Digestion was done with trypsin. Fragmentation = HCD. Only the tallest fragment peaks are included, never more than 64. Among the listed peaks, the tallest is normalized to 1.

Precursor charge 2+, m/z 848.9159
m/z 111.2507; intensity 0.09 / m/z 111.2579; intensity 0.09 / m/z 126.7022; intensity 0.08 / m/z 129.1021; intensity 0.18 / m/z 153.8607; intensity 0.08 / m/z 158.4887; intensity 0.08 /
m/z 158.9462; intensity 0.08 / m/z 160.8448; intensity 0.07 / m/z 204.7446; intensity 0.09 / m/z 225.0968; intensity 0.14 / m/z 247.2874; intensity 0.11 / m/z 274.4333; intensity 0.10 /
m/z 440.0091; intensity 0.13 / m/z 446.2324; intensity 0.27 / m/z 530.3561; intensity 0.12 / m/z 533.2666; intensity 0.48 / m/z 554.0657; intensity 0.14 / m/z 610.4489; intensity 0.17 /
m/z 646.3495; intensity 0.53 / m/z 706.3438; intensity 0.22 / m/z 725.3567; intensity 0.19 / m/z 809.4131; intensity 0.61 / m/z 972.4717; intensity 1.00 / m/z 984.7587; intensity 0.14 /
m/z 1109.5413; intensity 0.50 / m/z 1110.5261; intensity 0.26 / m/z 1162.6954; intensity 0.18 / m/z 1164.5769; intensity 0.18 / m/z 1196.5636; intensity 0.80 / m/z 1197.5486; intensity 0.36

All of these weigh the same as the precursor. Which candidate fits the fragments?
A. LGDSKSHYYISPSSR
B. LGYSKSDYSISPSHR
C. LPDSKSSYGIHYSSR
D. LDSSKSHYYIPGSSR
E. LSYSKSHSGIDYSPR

Option: A; peptide: LGDSKSHYYISPSSR. Ion matches (b and y): 10 for A, 0 for B, 0 for C, 0 for D and 0 for E.

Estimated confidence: confident
Fragment ions:
y8+: 972.4717
y10+: 1196.5636
y7+: 809.4131
y6+: 646.3495
y9+: 1109.5413
y5+: 533.2666
y4+: 446.2324
y12++: 706.3438
b7+: 725.3567
b10+: 1164.5769
internal SH: 225.0968